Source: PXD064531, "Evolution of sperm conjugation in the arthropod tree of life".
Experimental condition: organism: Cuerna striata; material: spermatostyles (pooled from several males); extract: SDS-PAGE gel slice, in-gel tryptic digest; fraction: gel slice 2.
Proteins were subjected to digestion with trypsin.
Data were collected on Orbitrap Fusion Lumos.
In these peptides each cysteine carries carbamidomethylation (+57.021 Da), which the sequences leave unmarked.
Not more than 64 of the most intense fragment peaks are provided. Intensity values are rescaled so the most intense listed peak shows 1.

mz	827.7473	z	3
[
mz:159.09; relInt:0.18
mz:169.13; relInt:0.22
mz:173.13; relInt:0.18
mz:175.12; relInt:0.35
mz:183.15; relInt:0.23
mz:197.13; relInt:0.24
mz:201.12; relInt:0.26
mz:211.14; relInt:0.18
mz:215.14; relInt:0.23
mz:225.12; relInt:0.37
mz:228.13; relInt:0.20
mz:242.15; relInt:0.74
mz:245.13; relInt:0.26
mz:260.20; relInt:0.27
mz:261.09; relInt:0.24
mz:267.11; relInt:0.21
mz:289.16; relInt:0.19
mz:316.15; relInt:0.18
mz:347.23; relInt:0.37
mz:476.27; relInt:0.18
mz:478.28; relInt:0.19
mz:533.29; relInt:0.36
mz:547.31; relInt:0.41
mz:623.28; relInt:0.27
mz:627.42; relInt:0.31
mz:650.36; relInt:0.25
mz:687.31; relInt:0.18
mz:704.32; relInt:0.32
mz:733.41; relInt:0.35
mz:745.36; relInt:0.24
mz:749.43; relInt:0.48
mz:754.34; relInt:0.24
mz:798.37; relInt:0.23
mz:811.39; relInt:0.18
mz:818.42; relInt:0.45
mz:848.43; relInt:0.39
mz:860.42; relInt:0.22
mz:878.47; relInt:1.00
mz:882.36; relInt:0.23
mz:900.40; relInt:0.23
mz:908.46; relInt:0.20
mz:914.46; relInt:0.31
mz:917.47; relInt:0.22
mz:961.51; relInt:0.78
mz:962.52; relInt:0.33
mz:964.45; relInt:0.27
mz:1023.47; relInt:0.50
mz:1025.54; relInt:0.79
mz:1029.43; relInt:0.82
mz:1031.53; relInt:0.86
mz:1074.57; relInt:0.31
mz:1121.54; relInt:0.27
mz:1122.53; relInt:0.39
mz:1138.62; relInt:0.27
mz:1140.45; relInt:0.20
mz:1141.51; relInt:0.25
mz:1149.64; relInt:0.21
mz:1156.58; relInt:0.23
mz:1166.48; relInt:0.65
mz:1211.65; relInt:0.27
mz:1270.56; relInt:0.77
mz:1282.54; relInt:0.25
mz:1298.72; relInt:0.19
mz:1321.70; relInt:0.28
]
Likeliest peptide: LQFGSDHENIEHILDSVAESLK - confident, 99%
Explained intensity: 27%; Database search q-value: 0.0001; Observed mass: 2480.220 Da
Interpreted peaks: 225.12 is b2-NH3, 242.15 is b2, 260.20 is y2, 347.23 is y3, 476.27 is y4, 547.31 is y5, 704.32 is b12 2+, 733.41 is y7, 848.43 is y8, 908.46 is y16-H2O 2+, 917.47 is y16 2+, 961.51 is y9, 1141.51 is b10, 1211.65 is y11, 1270.56 is b11
Probably co-isolated: LGAHVTAVEFLNSIGGVGIDAEVSK (3+), giving 478.28 is b5, 533.29 is y5, 650.36 is b7, 749.43 is b8, 818.42 is y8, 878.47 is b9, 1031.53 is y11, 1138.62 is b11